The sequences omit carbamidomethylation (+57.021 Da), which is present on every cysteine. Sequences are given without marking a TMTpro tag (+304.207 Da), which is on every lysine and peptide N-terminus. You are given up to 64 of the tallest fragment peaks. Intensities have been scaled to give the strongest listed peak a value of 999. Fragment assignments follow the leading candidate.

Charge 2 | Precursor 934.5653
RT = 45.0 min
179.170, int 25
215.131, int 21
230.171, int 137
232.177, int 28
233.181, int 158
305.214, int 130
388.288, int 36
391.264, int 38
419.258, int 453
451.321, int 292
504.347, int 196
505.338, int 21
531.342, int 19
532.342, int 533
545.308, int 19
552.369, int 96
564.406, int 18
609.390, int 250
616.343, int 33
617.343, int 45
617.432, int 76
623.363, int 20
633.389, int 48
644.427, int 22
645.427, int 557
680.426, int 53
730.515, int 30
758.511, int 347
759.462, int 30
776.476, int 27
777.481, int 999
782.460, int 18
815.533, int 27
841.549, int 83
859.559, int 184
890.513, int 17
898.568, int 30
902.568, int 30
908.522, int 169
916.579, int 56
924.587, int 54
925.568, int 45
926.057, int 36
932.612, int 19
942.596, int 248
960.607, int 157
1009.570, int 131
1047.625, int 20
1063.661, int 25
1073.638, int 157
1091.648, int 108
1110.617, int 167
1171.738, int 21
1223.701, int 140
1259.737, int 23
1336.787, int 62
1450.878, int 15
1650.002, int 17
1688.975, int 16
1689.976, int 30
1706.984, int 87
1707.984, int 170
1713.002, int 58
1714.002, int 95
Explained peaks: tag ion (305.21), a1 (391.26), b1 (419.26), y1 (451.32), a2 (504.35), b2 (532.34), y2 (552.37), y3 (609.39), a3 (617.43), b3 (645.43), y4 (680.43), a4 (730.52), b4 (758.51), y5 (777.48), b5-H2O (841.55), b5 (859.56), y6-H2O (890.51), y6 (908.52), prec-NH3^2 (926.06), a6 (932.61), b6-H2O (942.60), b6 (960.61), y7 (1009.57), b7-H2O (1073.64), b7 (1091.65), y8 (1110.62), y9 (1223.70), b9 (1259.74), y10 (1336.79)
Matches:
1. NIILTTMPAGTK 0.99
Modified residues: only the fixed ones; Molecular formula: C71[13C]14H148N16[15N]4O23S; Calculated monoisotopic mass: 1867.1098 Da; Precursor error: +3.3 ppm; Share of listed intensity explained: 79%; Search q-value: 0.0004; Source protein: Nuclear factor related to kappa-B-binding protein (NFRKB, Q6P4R8); Organism: Homo sapiens; Order taken from the database: none

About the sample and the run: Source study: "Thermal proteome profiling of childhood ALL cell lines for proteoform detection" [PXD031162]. The sample was sourced from Homo sapiens. Experimental condition: material: cells; health: childhood B cell precursor acute lymphoblastic leukemia; extract: soluble protein after heat treatment; fraction: 56. The enzyme used for digestion was trypsin. The mass spectrometer used was Q Exactive HF, with HCD as the fragmentation method.